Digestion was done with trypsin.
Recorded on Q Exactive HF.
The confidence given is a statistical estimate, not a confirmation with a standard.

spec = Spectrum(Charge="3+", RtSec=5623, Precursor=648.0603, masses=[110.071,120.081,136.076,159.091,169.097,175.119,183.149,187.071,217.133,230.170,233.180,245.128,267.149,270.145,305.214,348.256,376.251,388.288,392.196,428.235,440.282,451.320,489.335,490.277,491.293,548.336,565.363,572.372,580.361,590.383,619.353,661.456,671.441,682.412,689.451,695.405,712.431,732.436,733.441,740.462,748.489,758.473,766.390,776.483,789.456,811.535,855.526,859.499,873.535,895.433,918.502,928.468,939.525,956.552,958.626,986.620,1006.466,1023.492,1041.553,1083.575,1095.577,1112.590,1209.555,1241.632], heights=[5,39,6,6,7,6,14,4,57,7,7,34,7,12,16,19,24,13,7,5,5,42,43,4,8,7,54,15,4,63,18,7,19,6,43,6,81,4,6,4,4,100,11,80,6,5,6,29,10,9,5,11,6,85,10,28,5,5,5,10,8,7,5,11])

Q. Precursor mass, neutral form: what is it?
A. It comes to 1941.159 Da, via (m/z − 1.00728) × 3.

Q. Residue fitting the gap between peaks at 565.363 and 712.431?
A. The step is 147.068; phenylalanine (F) has residue mass 147.068 and matches it.

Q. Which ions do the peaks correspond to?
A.
120.081 → imm F
217.133 → int(PF-CO)
245.128 → int(PF)
305.214 → whole tag
348.256 → a1
376.251 → b1
392.196 → int(PFF)
451.320 → y1
489.335 → b2
548.336 → y2-NH3
565.363 → y2
572.372 → b3-H2O
590.383 → b3
661.456 → a4
671.441 → b4-H2O
689.451 → b4
695.405 → y3-NH3
712.431 → y3
748.489 → a5
758.473 → b5-H2O
776.483 → b5
855.526 → b6-H2O
859.499 → y4
873.535 → b6
939.525 → y5-NH3
956.552 → y5
958.626 → a7
986.620 → b7

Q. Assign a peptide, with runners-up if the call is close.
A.
1. (+304.21)-AITVSPIPFFNK(+304.21): confident

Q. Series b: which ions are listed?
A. b1, b2, b3, b4, b5, b6 and b7.